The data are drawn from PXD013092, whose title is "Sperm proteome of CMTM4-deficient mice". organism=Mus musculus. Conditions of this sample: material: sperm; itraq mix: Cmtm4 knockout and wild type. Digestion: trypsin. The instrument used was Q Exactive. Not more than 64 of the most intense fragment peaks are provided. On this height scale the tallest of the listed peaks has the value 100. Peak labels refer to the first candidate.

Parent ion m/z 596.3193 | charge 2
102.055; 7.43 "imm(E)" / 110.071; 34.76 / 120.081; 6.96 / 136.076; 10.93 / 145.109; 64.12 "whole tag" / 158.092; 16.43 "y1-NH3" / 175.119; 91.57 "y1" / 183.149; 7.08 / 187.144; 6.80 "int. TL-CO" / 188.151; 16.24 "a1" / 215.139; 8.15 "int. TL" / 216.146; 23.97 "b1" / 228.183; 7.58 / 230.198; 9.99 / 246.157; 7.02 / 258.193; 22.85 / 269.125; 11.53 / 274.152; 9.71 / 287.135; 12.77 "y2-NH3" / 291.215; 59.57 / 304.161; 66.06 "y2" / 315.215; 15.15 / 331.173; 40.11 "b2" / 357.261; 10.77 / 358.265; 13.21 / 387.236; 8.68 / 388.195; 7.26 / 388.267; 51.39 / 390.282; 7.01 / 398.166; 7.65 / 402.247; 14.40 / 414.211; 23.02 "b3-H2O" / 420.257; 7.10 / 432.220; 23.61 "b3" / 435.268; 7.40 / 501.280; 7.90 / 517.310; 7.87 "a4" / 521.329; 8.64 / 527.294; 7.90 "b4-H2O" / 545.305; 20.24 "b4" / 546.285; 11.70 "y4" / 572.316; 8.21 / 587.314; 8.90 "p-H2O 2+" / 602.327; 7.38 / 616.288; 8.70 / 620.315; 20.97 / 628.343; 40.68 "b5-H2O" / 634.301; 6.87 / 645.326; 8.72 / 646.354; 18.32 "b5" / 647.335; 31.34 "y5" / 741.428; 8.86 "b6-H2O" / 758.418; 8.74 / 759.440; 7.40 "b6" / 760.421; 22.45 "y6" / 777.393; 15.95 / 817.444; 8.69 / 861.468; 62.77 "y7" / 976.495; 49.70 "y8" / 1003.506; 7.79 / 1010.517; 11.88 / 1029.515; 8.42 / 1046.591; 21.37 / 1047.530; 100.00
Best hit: (+144.10)-ADTLTLEER
Certainty: very high
Mods: an iTRAQ 4-plex tag on the N-terminus; Bonds covered: 8 of 8; Organism: Mus musculus; Residues whose order the peaks leave open: none